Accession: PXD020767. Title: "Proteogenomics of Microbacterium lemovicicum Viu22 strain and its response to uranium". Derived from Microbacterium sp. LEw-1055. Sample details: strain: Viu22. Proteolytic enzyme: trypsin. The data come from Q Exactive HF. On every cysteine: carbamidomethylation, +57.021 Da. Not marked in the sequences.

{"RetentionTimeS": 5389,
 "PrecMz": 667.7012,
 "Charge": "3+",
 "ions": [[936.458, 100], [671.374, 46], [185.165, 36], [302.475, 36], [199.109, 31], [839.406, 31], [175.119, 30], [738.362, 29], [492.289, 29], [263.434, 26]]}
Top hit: VITKDNPLLAPTMDFIGR [probable]
Modifications: none; Elemental formula: C90H149N23O26S; Intensity explained: 84%; Bonds covered: 6 of 17; Measured neutral mass: 2000.082 Da; Residues the ladder does not order: V1-N6, P7-A10, M13-D14, F15-G17
Interpreted peaks:
175.12,y1+
185.17,a2+
199.11,PT internal
492.29,y4+
671.37,b6+
738.36,y6+
839.41,y7+
936.46,y8+